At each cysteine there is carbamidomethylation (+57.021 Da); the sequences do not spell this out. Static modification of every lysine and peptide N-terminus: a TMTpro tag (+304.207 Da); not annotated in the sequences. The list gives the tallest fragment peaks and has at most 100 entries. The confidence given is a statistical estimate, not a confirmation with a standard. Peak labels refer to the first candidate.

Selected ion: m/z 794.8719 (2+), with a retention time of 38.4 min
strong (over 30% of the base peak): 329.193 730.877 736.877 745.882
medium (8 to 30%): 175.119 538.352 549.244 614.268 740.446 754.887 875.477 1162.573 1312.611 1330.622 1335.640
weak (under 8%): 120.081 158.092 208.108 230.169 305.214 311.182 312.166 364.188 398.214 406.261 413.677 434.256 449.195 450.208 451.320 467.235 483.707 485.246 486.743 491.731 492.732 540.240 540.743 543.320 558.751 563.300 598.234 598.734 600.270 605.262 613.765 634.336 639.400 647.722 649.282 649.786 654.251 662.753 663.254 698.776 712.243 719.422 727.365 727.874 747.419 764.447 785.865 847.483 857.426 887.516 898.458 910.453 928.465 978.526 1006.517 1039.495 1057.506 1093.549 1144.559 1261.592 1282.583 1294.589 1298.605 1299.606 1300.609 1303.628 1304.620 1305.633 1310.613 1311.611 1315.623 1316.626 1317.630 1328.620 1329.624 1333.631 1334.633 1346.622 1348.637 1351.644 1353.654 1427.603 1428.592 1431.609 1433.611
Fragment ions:
* 175.119 = y1 +R
* 329.193 = y3 +PG
* 434.256 = b1 +E
* 563.300 = b2 +E
* 634.336 = b3 +A
* 747.419 = b4 +L
* 875.477 = b5 +Q
* 1006.517 = b6 +M
* 1093.549 = b7 +S
* 158.092 = y1-NH3
* 311.182 = y3-H2O
* 312.166 = y3-NH3
* 398.214 = y4-H3PO4
* 485.246 = y5-H3PO4
* 857.426 = y8-H3PO4
* 928.465 = y9-H3PO4
* 1057.506 = y10-H3PO4
* 1162.573 = b8-H3PO4
* 406.261 = a1
* 719.422 = a4
* 847.483 = a5
* 978.526 = a6
* 745.882 = parent-H3PO4^2
* 785.865 = parent-H2O^2
* 305.214 = cleaved tag
Possible peptides:
#1 EEALQMSS[Phospho]PGR [secure]
PTMs: phosphorylation on S8
Elemental formula: C56[13C]7H107N16[15N]2O25PS
Share of listed intensity explained: 37%
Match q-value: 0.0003
Protein match: Putative Polycomb group protein ASXL2 (ASXL2, Q76L83)
Precursor neutral mass: 1587.729 Da

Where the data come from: The sample originates from Homo sapiens. SDS lysis, reduction/alkylation, methanol/chloroform precipitation, Lys-C/trypsin digestion, Fe-NTA phosphopeptide enrichment, TMTpro 18plex labelling, high-pH reversed-phase fractionation into 24 fractions, LC-MS/MS on Orbitrap Ascend. Sample conditions: run type: fraction series; extract: Fe-NTA phosphopeptide enrichment; fraction: 7. The sample was digested using trypsin. Fragmentation was carried out by HCD, with Orbitrap Ascend as the instrument.